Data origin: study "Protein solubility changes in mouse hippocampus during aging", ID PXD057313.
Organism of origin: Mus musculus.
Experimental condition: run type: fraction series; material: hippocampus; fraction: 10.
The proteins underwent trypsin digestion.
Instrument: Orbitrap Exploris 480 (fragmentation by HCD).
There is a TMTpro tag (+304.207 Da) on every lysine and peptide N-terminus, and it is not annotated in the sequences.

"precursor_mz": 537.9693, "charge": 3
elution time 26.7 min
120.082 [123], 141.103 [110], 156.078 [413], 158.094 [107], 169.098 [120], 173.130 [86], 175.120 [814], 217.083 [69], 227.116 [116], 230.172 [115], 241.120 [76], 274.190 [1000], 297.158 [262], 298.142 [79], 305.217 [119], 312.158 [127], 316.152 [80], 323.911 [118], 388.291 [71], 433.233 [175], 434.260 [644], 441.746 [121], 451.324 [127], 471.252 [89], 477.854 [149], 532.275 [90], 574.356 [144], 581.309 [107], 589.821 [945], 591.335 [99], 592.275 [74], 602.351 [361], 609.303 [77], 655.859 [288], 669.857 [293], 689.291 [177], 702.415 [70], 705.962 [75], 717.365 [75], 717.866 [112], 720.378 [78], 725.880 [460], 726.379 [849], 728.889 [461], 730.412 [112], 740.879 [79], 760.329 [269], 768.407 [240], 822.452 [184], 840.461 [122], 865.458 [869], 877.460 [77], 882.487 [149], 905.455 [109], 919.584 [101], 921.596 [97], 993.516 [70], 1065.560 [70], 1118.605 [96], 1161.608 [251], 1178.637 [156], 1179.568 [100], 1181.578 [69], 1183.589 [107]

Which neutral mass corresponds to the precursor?
1610.886 Da, the result of (m/z minus 1.00728) times 3.

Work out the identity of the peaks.
175.12 (y1 +R) | 274.19 (y2 +V) | 532.28 (y4 +EE) | 882.49 (y7 +PPR) | 441.75 (y7++) | 1178.64 (y10 +PAQ) | 589.82 (y10++) | 434.26 (b1 +E) | 602.35 (b3 +PA) | 730.41 (b4 +Q) | 669.86 (b9++) | 158.09 (y1-NH3) | 768.41 (y6-NH3) | 865.46 (y7-NH3) | 433.23 (y7-NH3++) | 993.52 (y8-NH3) | 1161.61 (y10-NH3) | 581.31 (y10-NH3++) | 574.36 (a3) | 702.42 (a4) | 141.10 (internal PA-CO) | 169.10 (internal PA) | 297.16 (internal PAQ) | 609.30 (internal PPREE) | 305.22 (whole tag)

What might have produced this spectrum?
EPAQPPREEVR
Match confidence: 0.99

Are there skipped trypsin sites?
The sequence shows 1: after R7.

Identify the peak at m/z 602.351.
That peak, m/z 602.351, is b3: the first 3 residues (EPA), charge 1+.